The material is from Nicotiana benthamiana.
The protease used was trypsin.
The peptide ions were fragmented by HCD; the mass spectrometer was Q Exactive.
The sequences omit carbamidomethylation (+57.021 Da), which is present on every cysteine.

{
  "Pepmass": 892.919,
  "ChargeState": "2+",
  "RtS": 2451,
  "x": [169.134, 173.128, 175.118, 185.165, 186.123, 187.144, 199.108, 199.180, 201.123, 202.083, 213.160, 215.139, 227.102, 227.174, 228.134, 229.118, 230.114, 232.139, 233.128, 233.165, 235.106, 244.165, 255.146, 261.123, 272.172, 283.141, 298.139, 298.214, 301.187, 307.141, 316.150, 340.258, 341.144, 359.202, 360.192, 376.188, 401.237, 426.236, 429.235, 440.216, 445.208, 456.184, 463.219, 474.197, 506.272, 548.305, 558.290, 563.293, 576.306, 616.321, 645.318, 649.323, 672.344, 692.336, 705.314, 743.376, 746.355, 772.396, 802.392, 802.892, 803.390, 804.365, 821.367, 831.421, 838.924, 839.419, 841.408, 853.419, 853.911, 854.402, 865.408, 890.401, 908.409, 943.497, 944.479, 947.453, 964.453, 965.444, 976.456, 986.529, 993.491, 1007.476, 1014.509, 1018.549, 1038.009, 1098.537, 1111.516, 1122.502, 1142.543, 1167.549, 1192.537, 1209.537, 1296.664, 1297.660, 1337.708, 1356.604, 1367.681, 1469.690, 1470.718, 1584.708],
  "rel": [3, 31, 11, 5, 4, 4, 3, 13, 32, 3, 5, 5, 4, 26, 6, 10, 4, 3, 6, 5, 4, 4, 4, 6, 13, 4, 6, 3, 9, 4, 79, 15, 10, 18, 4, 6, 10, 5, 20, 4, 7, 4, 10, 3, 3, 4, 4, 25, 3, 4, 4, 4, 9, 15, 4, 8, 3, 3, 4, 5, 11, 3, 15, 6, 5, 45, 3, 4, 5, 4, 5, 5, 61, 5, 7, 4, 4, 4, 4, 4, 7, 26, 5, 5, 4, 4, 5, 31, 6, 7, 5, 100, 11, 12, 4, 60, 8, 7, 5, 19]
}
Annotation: y1 +R 175.12, y2 +P 272.17, y3 +S 359.20, y4 +F 506.27, y5 +G 563.29, y6 +E 692.34, y8 +SE 908.41, y9 +V 1007.48, y10 +D 1122.50, y11 +S 1209.54, y12 +F 1356.60, y13 +L 1469.69, y14 +D 1584.71, b2 +SI 201.12, b3 +D 316.15, b4 +L 429.24, b5 +F 576.31, b9 964.45, y2-NH3 255.15, y8-H2O 890.40, b3-H2O 298.14, b5-H2O 558.29, b6-H2O 645.32, a2 173.13, a4 401.24, a5 548.31, int ID 229.12, int FS 235.11, int DLF 376.19, int DLFS 463.22
Best candidate: SIDLFSDVSEEGFSPR
ID confidence: confident
Chemical formula: C78H117N19O29 | Monoisotopic mass: 1783.8265 Da | Share of listed intensity explained: 58% | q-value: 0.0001 | Precursor neutral mass: 1783.823 Da